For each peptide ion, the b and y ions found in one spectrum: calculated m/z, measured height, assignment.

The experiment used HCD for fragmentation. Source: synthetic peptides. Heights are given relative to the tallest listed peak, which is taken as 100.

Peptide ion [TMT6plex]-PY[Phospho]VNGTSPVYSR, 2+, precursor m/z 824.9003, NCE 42
  175.119 (100.0) [y1]
  262.151 (21.0) [y2]
  425.214 (11.0) [y3]
  570.253 (18.0) [b2]
  621.336 (34.0) [y5]
  669.321 (20.0) [b3]
  708.367 (17.0) [y6]
  783.364 (16.0) [b4]
  809.415 (9.0) [y7]
  840.385 (10.0) [b5]
  866.437 (16.0) [y8]
  980.480 (13.0) [y9]
  1079.548 (17.0) [y10]

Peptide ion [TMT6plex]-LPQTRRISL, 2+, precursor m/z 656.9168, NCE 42
  132.102 (3.0) [y1]
  219.134 (8.0) [y2]
  343.254 (100.0) [b1]
  413.261 (5.0) [b5^2]
  485.793 (16.0) [y8^2]
  488.319 (18.0) [y4]
  491.311 (19.0) [b6^2]
  547.853 (8.0) [b7^2]
  568.366 (15.0) [b3]
  591.369 (24.0) [b8^2]
  644.420 (4.0) [y5]
  669.413 (9.0) [b4]
  745.468 (3.0) [y6]
  825.514 (6.0) [b5]
  970.579 (26.0) [y8]

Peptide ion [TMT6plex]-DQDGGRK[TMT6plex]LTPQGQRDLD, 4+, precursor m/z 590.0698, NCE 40
  134.045 (7.9) [y1]
  345.197 (18.4) [b1]
  405.900 (5.3) [b7^3]
  429.717 (5.3) [b6^2]
  464.728 (10.5) [y8^2]
  473.256 (15.8) [b2]
  477.277 (10.5) [b9^3]
  509.628 (2.6) [b10^3]
  552.314 (21.1) [b11^3]
  552.651 (21.1) [y12^3]
  571.321 (13.2) [b12^3]
  571.658 (7.9) [y13^3]
  588.283 (92.1) [b3]
  590.666 (100.0) [y14^3]
  614.007 (15.8) [b13^3]
  666.041 (5.3) [b14^3]
  671.694 (13.2) [y16^3]
  702.326 (5.3) [b5]
  703.337 (18.4) [y6]
  750.423 (7.9) [y11^2]
  831.396 (5.3) [y7]
  928.448 (34.2) [y8]
  1029.496 (2.6) [y9]